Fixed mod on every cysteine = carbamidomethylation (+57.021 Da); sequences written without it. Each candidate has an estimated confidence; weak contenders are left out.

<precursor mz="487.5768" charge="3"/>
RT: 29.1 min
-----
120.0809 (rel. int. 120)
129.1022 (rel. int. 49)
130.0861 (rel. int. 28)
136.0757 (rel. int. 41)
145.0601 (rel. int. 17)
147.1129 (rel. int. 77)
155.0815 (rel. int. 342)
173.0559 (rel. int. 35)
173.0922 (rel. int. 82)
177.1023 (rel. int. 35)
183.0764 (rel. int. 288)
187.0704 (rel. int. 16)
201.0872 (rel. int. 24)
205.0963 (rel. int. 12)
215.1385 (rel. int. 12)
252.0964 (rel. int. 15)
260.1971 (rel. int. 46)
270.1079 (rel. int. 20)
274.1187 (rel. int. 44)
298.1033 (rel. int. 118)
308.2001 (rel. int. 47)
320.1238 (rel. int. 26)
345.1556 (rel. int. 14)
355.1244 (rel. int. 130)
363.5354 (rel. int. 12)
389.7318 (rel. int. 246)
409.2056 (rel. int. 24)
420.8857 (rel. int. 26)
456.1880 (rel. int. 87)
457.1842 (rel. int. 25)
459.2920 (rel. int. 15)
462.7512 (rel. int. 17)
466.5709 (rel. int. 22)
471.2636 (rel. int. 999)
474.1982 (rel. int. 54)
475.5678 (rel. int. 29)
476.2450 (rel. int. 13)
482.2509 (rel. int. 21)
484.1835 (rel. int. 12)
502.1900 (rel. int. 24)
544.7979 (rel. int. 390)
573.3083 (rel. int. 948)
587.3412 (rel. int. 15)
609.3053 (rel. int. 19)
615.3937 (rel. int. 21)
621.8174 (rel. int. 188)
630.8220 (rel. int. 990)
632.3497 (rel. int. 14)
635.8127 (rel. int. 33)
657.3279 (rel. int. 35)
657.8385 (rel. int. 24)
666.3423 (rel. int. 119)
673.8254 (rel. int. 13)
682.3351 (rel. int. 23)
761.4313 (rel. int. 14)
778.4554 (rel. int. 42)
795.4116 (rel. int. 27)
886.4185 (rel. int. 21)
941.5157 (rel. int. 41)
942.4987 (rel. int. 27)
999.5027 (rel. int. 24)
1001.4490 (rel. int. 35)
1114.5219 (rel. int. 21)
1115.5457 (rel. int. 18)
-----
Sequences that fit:
1. EADGFYYRAQIK (confidence 99%)
Molecular formula: C67H97N17O20; Explained intensity: 83%; Bond coverage: 10 of 11; Stretches of unproven order: A9-Q10
Peak labels:
-----
120.0809 (rel. int. 120) (immonium F)
129.1022 (rel. int. 49) (y1-H2O)
130.0861 (rel. int. 28) (y1-NH3)
136.0757 (rel. int. 41) (immonium Y)
145.0601 (rel. int. 17) (internal DG-CO)
147.1129 (rel. int. 77) (y1)
155.0815 (rel. int. 342) (?)
173.0559 (rel. int. 35) (internal DG)
173.0922 (rel. int. 82) (a2)
177.1023 (rel. int. 35) (internal GF-CO)
183.0764 (rel. int. 288) (b2-H2O)
187.0704 (rel. int. 16) (internal AD)
201.0872 (rel. int. 24) (b2)
205.0963 (rel. int. 12) (internal GF)
215.1385 (rel. int. 12) (?)
252.0964 (rel. int. 15) (?)
260.1971 (rel. int. 46) (y2)
270.1079 (rel. int. 20) (?)
274.1187 (rel. int. 44) (?)
298.1033 (rel. int. 118) (b3-H2O)
308.2001 (rel. int. 47) (y5 2+)
320.1238 (rel. int. 26) (internal DGF)
345.1556 (rel. int. 14) (?)
355.1244 (rel. int. 130) (b4-H2O)
363.5354 (rel. int. 12) (?)
389.7318 (rel. int. 246) (y6 2+)
409.2056 (rel. int. 24) (?)
420.8857 (rel. int. 26) (y10 3+)
456.1880 (rel. int. 87) (?)
457.1842 (rel. int. 25) (?)
459.2920 (rel. int. 15) (y4)
462.7512 (rel. int. 17) (y7-NH3 2+)
466.5709 (rel. int. 22) (?)
471.2636 (rel. int. 999) (y7 2+)
474.1982 (rel. int. 54) (?)
475.5678 (rel. int. 29) (?)
476.2450 (rel. int. 13) (?)
482.2509 (rel. int. 21) (?)
484.1835 (rel. int. 12) (?)
502.1900 (rel. int. 24) (b5-H2O)
544.7979 (rel. int. 390) (y8 2+)
573.3083 (rel. int. 948) (y9 2+)
587.3412 (rel. int. 15) (?)
609.3053 (rel. int. 19) (?)
615.3937 (rel. int. 21) (y5)
621.8174 (rel. int. 188) (y10-H2O 2+)
630.8220 (rel. int. 990) (y10 2+)
632.3497 (rel. int. 14) (?)
635.8127 (rel. int. 33) (?)
657.3279 (rel. int. 35) (?)
657.8385 (rel. int. 24) (?)
666.3423 (rel. int. 119) (y11 2+)
673.8254 (rel. int. 13) (?)
682.3351 (rel. int. 23) (?)
761.4313 (rel. int. 14) (y6-NH3)
778.4554 (rel. int. 42) (y6)
795.4116 (rel. int. 27) (?)
886.4185 (rel. int. 21) (?)
941.5157 (rel. int. 41) (y7)
942.4987 (rel. int. 27) (?)
999.5027 (rel. int. 24) (?)
1001.4490 (rel. int. 35) (?)
1114.5219 (rel. int. 21) (?)
1115.5457 (rel. int. 18) (?)
-----

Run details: Sample conditions: run type: standard. Fragmentation type: HCD. Sample: chemically synthesised peptides.